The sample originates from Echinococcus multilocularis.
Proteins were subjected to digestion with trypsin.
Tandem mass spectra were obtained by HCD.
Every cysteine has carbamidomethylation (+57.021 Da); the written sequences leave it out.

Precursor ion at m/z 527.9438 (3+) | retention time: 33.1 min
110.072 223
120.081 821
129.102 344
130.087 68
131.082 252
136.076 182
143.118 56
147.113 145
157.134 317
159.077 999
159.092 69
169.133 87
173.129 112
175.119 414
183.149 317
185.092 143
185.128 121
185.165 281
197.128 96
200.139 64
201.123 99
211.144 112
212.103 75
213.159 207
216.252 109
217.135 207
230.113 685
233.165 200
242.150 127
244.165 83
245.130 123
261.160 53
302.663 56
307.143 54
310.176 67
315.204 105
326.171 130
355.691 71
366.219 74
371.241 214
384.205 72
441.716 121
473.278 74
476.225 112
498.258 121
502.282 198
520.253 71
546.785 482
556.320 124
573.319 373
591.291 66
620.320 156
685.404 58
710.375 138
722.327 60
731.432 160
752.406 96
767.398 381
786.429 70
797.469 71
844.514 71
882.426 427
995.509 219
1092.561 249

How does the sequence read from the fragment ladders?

The precursor at m/z 527.9438, charge 3+, has a neutral mass of 1580.810 Da.

The y series is read from the C-terminus and starts from water plus a proton (19.018):
y1 175.119: +156.101 = R
y3 371.241: +196.122 = perhaps P + V (order unknown)
y4 502.282: +131.041 = M
y5 573.319: +71.037 = A
y6 710.375: +137.056 = H
y7 767.398: +57.023 = G
y8 882.426: +115.028 = D
y9 995.509: +113.083 = L/I
y10 1092.561: +97.052 = P
Subtracting the last y ion from MH+: 489.26 = a gap that this step does not resolve

Here is the b series, read from the N-terminus and starting from a proton (1.007):
b2 159.077: +158.070 = perhaps A + S, or G + T (order unknown)
b3 230.113: +71.036 = A

Across the two ladders, b 230.113 to the complement of y 1092.561: 260.15 = perhaps F + L/I (order unknown)

Result: [158.070 Da]A[260.15 Da]PLDGHAM[196.122 Da]R, incomplete where a mass is shown. Each L may be isoleucine.

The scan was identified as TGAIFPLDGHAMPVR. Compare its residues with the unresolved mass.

158.070 = TG (calculated 158.069)
260.15 = IF (calculated 260.152)
196.122 = PV (calculated 196.121)
Total: 1580.813 Da calculated, 1580.810 Da from the precursor.

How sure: confident, 99%
What each peak is: 159.077 is b2, 120.081 is imm(F), 230.113 is b3, 546.785 is y10²⁺, 882.426 is y8, 175.119 is y1, 767.398 is y7, 573.319 is y5, 157.134 is AI-CO internal, 183.149 is PL-CO internal, 131.082 is a2, 1092.561 is y10, 110.072 is imm(H), 995.509 is y9, 371.241 is y3, 217.135 is FP-CO internal, 233.165 is IF-CO internal, 502.282 is y4, 620.320 is y11²⁺, 710.375 is y6, 326.171 is PLD internal, 242.150 is GAI internal, 245.130 is FP internal, 441.716 is y8²⁺, 498.258 is y9²⁺, 185.128 is AI internal, 211.144 is PL internal, 197.128 is PV internal, 169.133 is PV-CO internal, 212.103 is b3-H2O, 384.205 is y7²⁺, 355.691 is y6²⁺, 520.253 is PLDGH internal, 591.291 is PLDGHA internal, 261.160 is IF internal